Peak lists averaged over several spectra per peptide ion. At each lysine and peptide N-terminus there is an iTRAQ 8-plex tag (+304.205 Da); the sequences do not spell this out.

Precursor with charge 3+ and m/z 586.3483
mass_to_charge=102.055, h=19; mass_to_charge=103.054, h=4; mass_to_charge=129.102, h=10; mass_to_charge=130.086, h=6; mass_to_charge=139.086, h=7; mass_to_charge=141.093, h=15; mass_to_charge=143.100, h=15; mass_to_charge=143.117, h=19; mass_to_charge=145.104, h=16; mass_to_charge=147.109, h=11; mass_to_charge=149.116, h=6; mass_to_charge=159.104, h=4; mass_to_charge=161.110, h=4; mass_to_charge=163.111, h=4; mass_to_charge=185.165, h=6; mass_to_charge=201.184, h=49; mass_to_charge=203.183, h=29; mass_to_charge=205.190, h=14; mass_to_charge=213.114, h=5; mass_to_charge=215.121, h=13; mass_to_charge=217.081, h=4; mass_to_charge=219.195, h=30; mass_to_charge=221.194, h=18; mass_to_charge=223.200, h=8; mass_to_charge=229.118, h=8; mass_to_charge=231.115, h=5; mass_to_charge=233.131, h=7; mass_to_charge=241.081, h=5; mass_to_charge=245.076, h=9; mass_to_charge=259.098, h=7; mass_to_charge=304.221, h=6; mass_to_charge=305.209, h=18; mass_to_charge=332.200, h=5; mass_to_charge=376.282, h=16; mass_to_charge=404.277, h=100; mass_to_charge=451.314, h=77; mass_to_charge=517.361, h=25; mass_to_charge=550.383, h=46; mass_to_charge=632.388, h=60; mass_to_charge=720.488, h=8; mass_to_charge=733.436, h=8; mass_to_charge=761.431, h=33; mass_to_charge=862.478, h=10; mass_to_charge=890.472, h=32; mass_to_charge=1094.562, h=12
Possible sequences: {"VLDEEFGIVK": "99%"}
Elemental formula: C67[13C]14H133N17[15N]2O23; Matched intensity: 60%; Bonds covered: 9 of 9; Protein's organism: Arabidopsis thaliana; Order not fixed by the main ion series: none
Matched peaks: Imm-E 102.055, int. DE-CO 217.081, int. LD 229.118, int. DE 245.076, tag ion 305.209, a1 376.282, b1 404.277, y1 451.314, b2 517.361, y2 550.383, b3 632.388, y4 720.488, a4 733.436, b4 761.431, a5 862.478, b5 890.472, b7 1094.562

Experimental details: The biological source of the sample is Arabidopsis thaliana. Fragment ions were generated by HCD.